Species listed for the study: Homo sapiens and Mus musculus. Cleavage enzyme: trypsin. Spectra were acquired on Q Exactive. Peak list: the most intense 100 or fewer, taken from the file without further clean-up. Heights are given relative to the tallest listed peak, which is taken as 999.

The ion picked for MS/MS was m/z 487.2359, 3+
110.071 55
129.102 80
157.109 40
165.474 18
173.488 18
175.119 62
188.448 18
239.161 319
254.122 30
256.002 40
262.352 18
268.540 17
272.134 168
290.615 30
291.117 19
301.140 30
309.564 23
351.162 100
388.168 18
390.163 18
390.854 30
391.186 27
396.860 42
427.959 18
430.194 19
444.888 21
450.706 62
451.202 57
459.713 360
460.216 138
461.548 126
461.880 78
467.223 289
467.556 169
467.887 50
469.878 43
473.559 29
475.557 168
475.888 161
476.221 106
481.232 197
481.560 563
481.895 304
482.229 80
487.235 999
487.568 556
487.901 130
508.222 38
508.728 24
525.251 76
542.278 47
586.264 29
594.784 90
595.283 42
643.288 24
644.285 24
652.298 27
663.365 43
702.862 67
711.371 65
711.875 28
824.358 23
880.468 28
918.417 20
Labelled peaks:
175.119,y1
652.298,y10^2+
663.365,b5
451.202,b7^2+
508.222,b8^2+
586.264,b9^2+
643.288,b10^2+
157.109,y1-H2O
272.134,y2-NH3
542.278,y4-NH3
390.163,y6-H2O^2+
481.232,precursor-H2O^3+
481.560,precursor-NH3^3+
487.235,precursor^3+
110.071,imm. H
481.895,precursor-NH3^3+ 13C
482.229,precursor-NH3^3+ 13C2
487.568,precursor^3+ 13C
487.901,precursor^3+ 13C2
508.728,b8^2+ 13C
Proposed peptide: RHQLQEANRNR, carrying a calcium ion in place of two protons (+37.947 Da) at an undetermined site
Reliability: 0.90
Alternatives: none
Source protein: Clustered mitochondria protein homolog (Cluh, Q5SW19); Residues: 1265-1275